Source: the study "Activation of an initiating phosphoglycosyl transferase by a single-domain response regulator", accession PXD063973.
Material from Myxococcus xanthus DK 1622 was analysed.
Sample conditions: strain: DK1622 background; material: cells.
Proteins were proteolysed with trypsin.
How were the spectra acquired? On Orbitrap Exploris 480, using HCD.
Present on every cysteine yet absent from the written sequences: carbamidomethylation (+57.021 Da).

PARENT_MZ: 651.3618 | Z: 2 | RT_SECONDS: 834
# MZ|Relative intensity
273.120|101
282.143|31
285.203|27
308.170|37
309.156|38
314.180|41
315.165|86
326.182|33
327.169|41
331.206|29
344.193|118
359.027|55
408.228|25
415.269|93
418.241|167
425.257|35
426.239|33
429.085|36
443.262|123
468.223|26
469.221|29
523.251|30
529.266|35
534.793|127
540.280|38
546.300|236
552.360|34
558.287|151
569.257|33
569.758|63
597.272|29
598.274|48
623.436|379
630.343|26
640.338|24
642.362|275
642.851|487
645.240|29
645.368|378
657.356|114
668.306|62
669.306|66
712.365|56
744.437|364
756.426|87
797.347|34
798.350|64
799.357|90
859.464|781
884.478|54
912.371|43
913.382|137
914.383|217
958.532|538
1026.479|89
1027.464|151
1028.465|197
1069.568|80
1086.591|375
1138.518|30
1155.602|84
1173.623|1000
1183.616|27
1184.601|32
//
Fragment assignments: 314.180 [y3-NH3] | 315.165 [int. SQV] | 326.182 [b3-H2O] | 327.169 [b3-NH3] | 331.206 [y3] | 344.193 [b3] | 415.269 [a4] | 418.241 [y4] | 426.239 [b4-NH3] | 443.262 [b4] | 534.793 [y10-H2O²⁺] | 540.280 [b5-H2O] | 546.300 [y5] | 558.287 [b5] | 642.362 [prec-H2O²⁺] | 642.851 [prec-NH3²⁺] | 645.368 [y6] | 657.356 [b6] | 744.437 [y7] | 756.426 [b7] | 859.464 [y8] | 884.478 [b8] | 958.532 [y9] | 1069.568 [y10-NH3] | 1086.591 [y10] | 1155.602 [y11-H2O] | 1173.623 [y11]
Top hit: KSQVDVVQSVGR
Confidence in the match: 99%
Modifications: none | Share of listed intensity explained: 71% | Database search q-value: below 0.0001 | Source protein: Restriction/modification enzyme (MXAN_1808, Q1DBB9) | Protein's organism: Myxococcus xanthus | Observed mass: 1300.709 Da